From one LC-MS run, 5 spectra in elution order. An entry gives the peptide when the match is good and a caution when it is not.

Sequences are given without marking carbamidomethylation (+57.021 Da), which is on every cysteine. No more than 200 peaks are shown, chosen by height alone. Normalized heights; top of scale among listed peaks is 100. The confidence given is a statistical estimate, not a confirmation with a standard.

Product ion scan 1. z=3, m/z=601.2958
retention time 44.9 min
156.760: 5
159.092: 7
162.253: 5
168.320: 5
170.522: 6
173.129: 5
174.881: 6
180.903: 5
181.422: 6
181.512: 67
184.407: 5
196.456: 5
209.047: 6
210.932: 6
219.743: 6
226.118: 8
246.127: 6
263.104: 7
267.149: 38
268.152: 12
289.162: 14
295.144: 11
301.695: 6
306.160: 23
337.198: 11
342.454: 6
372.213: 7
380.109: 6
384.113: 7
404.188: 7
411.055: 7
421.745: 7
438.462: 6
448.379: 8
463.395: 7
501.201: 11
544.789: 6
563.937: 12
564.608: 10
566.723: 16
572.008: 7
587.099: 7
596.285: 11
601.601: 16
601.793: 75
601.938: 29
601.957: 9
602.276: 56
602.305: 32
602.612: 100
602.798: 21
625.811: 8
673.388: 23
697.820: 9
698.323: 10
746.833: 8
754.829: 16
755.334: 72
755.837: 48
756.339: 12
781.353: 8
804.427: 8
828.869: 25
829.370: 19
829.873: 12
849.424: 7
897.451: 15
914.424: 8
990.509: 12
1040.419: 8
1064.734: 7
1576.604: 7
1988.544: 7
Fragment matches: -
Best hit: no confident match

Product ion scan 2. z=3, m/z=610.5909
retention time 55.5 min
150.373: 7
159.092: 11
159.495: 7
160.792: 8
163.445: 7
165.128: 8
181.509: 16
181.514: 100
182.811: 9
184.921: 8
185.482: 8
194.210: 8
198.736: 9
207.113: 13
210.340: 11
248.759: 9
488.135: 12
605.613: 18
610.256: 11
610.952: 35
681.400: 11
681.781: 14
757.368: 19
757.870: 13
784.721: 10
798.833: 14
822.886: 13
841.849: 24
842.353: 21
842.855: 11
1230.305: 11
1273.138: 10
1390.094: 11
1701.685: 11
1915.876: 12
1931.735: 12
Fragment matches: imm(W) 159.092 | y13 1701.685
Best hit: KQWEAYEEACCEAR, weak, 60%

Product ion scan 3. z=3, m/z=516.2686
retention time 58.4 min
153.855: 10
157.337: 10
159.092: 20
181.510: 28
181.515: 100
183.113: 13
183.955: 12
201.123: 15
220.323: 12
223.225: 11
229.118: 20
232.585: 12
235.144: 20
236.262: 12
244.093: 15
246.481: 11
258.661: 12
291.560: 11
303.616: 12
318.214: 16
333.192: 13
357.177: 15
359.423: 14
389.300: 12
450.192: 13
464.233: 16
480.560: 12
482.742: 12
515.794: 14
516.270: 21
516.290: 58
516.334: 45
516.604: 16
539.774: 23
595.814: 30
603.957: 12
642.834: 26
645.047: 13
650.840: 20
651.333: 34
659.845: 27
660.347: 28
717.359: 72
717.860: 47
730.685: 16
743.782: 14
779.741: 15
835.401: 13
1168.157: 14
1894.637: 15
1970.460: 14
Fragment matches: y11^2 717.359 | y11^2 iso1 717.860 | y10-NH3^2 651.333 | y9^2 595.814 | y10^2 iso1 660.347 | y10^2 659.845 | p^3 516.270 | b2 229.118 | y10-H2O^2 650.840 | imm(W) 159.092 | y3 464.233 | p^3 iso1 516.604 | b3 357.177 | a2 201.123 | y2 333.192 | y6 835.401
Best hit: LDQINKLEEMWK, strong, 90%

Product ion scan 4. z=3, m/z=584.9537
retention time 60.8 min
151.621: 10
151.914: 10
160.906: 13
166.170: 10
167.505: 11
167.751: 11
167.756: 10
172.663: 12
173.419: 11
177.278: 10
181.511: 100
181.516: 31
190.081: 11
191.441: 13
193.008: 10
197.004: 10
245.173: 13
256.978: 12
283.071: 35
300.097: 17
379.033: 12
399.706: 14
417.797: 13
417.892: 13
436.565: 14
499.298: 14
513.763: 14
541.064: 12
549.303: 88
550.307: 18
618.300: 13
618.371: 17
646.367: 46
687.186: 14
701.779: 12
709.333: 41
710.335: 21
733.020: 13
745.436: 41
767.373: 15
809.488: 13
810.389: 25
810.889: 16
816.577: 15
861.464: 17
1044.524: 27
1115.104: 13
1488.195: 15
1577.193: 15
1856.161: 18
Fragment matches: -
Best hit: unidentified

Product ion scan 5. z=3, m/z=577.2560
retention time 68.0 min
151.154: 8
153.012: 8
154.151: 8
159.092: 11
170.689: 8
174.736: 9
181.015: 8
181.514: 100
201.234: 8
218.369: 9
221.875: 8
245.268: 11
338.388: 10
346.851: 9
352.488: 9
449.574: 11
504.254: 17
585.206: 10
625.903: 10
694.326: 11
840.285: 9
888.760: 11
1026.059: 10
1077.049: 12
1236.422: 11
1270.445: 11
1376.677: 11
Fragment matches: -
Best hit: unidentified

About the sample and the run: The sample comes from Chlamydomonas reinhardtii. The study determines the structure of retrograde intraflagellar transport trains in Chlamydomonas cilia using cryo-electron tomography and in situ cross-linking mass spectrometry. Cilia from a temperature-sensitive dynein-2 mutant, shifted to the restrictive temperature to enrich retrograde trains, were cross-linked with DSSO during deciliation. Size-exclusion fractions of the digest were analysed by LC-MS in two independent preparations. Digest: trypsin. Instrument: Orbitrap Eclipse.